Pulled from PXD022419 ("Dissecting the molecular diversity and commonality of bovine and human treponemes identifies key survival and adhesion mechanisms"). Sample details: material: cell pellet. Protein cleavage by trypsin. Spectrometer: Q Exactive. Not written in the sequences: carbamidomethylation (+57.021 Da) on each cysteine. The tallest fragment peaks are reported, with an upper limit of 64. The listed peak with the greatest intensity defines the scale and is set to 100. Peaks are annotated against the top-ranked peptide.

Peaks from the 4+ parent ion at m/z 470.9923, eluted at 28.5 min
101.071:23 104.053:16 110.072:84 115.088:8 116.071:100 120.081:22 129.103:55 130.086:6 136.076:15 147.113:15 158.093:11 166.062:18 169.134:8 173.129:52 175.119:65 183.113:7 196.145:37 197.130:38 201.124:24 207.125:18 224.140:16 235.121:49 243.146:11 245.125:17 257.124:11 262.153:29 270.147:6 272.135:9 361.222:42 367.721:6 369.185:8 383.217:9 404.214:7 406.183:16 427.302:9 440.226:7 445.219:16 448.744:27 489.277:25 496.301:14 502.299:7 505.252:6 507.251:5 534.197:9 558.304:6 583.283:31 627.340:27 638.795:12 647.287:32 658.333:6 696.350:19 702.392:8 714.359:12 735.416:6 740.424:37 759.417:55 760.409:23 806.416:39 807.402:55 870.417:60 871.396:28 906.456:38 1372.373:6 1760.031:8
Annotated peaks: {"a1": 101.071, "imm M": 104.053, "imm H": 110.072, "y1-NH3": 158.093, "y1": 175.119, "b2-H2O": 224.140, "y2-NH3": 245.125, "y2": 262.153, "y3": 361.222, "internal PHGN": 406.183, "y8-NH3²⁺": 440.226, "y8²⁺": 448.744, "y4": 489.277, "internal PHGNV": 505.252, "b11-NH3²⁺": 638.795, "y6": 702.392, "y7": 759.417, "b7-H2O": 870.417, "b7-NH3": 871.396}
Ranking:
1) QLLM(ox)DRDPHGNVQVSR | 90%
PTMs: oxidation on M4 | Monoisotopic mass: 1879.9323 Da | Precursor mass error: +4.1 ppm | Share of listed intensity explained: 37% | Backbone bonds with an ion: 7 of 15
Likely also present: TVIMIAHR, charge 2, m/z 470.78; its peaks: b2 201.124, y3 383.217, y4 496.301, y5 627.340, y6 740.424